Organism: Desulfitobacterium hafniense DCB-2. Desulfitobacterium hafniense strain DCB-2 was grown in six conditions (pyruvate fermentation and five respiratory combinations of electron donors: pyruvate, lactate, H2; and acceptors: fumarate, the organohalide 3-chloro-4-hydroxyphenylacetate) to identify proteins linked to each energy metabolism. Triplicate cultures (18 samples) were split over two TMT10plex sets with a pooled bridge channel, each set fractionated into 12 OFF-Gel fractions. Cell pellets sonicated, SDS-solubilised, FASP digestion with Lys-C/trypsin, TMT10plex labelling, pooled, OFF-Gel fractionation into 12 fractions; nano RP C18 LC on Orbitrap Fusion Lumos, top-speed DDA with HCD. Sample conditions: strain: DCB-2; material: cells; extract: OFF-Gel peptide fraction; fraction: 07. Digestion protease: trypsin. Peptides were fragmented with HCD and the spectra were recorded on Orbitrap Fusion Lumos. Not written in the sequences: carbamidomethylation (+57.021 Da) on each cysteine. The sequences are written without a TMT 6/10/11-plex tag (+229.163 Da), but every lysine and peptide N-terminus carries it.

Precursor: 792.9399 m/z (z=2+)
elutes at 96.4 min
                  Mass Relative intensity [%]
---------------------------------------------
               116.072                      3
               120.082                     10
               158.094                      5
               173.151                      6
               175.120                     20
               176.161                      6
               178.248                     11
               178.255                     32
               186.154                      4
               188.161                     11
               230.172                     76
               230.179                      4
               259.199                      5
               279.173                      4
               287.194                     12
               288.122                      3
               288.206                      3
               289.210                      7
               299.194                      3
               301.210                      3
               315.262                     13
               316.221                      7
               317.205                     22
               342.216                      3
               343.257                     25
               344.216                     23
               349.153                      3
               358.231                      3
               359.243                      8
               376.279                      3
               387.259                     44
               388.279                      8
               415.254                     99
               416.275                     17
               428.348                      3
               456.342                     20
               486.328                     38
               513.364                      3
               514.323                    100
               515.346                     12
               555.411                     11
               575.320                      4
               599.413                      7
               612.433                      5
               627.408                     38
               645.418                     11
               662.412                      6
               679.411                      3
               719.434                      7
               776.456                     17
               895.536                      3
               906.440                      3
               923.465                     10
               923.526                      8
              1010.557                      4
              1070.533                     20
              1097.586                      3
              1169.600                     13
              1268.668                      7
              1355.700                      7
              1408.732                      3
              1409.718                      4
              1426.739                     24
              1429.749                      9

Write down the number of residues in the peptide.
It has 13 residues.

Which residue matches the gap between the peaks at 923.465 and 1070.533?
The two peaks differ by 147.068; this matches phenylalanine (F), residue mass 147.068.

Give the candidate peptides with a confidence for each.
{"SVVFGGFSSEALR": "99%"}

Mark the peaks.
120.082 -> immonium F | 158.094 -> y1-NH3 | 175.120 -> y1 | 230.172 -> tag ion | 288.122 -> int. SEA | 288.206 -> y2 | 289.210 -> a1 | 317.205 -> b1 | 342.216 -> y3-NH3 | 349.153 -> int. GGFS | 359.243 -> y3 | 388.279 -> a2 | 416.275 -> b2 | 515.346 -> b3 | 575.320 -> y5 | 662.412 -> b4 | 719.434 -> b5 | 776.456 -> b6 | 895.536 -> a7 | 906.440 -> y9-NH3 | 923.465 -> y9 | 923.526 -> b7 | 1010.557 -> b8 | 1070.533 -> y10 | 1097.586 -> b9 | 1169.600 -> y11 | 1268.668 -> y12

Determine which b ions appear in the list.
b1, b2, b3, b4, b5, b6, b7, b8 and b9.

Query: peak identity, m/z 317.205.
The ion observed at m/z 317.205 is b1. It represents the first residue (S), charge 1+.

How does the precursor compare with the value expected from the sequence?
The computed m/z is 792.9328; the error is therefore +9.0 ppm.

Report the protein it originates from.
Acetyl-coenzyme A synthetase (acsA, B8FTY5), residues 160 to 172.